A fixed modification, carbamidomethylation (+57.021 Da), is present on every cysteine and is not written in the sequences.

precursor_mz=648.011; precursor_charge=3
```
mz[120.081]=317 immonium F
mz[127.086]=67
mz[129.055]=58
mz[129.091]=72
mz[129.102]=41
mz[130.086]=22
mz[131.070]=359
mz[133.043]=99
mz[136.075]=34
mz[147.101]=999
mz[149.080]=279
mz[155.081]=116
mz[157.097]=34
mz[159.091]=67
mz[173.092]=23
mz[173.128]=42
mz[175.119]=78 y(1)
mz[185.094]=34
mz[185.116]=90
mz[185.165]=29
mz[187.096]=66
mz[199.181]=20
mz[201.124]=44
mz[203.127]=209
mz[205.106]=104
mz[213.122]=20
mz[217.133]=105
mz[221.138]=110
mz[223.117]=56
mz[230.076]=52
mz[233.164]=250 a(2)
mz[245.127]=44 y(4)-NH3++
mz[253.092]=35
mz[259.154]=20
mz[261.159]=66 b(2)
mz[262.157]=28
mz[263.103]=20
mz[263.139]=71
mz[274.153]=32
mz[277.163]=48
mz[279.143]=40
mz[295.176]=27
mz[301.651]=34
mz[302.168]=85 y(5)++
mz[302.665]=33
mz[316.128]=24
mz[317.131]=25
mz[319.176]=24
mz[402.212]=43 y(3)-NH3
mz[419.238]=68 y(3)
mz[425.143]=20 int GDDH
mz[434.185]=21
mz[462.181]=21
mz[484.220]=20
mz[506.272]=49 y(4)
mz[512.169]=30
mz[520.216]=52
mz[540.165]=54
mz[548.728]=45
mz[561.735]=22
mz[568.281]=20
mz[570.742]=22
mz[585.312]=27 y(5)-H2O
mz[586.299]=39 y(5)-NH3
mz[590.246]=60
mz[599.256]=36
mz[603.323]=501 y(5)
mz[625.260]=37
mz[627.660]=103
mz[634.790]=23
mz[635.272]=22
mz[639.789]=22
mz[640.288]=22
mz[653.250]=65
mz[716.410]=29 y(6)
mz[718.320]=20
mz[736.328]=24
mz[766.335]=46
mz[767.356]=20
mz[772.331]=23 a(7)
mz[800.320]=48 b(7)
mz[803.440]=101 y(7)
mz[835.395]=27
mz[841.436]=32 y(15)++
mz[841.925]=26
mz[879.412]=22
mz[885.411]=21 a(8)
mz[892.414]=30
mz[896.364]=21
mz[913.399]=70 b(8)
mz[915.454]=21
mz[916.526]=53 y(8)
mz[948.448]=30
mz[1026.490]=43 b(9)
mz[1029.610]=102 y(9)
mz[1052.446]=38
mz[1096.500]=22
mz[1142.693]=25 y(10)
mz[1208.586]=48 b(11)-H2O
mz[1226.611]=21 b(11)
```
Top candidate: LFDGDDHILISIPSPFR
Confidence: 0.99
Chemical formula: C90H136N22O26
Calculated mass: 1940.9996 Da
Backbone bonds with an ion: 10 of 16
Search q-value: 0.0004
Source protein: Mucin-2 (Fcgbpl1, E9PVG8)
Location: 2139-2155
Termini: one end was not made by the enzyme
Residues whose order the peaks leave open: L1-F2, D3-H7, P15-F16

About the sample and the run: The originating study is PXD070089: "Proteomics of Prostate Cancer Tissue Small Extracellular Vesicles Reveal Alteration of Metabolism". The sample was obtained from Mus musculus. Conditions of this sample: material: prostate tissue small extracellular vesicles; extract: ultracentrifugation with iodixanol density cushion. The proteins had been digested by trypsin. The fragmentation method was HCD, and the measurements were made on Q Exactive HF.